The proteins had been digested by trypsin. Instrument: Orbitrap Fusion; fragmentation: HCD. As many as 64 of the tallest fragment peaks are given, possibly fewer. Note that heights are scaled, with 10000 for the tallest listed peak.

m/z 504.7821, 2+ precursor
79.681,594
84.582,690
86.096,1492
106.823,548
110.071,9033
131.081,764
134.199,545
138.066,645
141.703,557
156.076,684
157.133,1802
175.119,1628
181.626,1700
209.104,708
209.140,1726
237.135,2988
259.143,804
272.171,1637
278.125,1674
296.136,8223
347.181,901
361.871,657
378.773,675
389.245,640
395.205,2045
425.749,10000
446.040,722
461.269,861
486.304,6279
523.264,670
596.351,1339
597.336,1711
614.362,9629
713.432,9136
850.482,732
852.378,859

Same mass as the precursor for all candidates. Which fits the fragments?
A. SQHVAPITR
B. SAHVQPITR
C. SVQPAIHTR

B, namely SAHVQPITR. The b and y ion matches total 5 for A, 9 for B and 4 for C.

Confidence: very high, 99%
Peaks accounted for: 175.119 y1+ | 486.304 y4+ | 614.362 y5+ | 713.432 y6+ | 425.749 y7++ | 461.269 y8++ | 296.136 b3+ | 395.205 b4+ | 523.264 b5+ | 259.143 y2-NH3+ | 596.351 y5-H2O+ | 597.336 y5-NH3+ | 278.125 b3-H2O+ | 131.081 a2+ | 209.104 int AH | 209.140 int HV-CO | 237.135 int HV | 86.096 imm. L/I | 110.071 imm. H